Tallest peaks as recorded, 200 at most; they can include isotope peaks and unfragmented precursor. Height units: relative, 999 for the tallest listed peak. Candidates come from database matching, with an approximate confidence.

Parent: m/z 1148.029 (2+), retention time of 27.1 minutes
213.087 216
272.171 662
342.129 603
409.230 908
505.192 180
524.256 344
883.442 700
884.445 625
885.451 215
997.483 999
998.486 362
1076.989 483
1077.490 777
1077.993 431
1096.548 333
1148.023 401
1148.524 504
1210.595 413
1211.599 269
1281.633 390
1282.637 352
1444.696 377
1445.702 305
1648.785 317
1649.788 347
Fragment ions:
272.171: y2
409.230: y3
524.256: y4
883.442: y7
997.483: y8
1096.548: y9
1210.595: y10
1281.633: y11
1444.696: y12
1648.785: y14
1076.989: y18++
1148.023: p++
213.087: PD internal
342.129: PDE internal
505.192: PDEY internal
884.445: y7 13C
885.451: y7 13C2
998.486: y8 13C
1077.490: y18++ 13C
1077.993: y18++ 13C2
1148.524: p++ 13C
1211.599: y10 13C
1282.637: y11 13C
1445.702: y12 13C
1649.788: y14 13C
Match: AAPDEYGFYANVNPYVDHPR (confident, 99%)
Chemical formula: C105H143N27O32 | Intensity explained: 100% | Organism: Escherichia coli | Order taken from the database: P3-Y6, G7-F8, P14-V16, P19-R20

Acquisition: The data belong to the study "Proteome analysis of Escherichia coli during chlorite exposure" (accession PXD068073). Taxonomy: Escherichia coli. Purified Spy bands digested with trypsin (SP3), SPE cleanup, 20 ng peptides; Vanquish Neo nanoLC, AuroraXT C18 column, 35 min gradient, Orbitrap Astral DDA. The protease used was trypsin. Instrument of acquisition: Orbitrap Astral.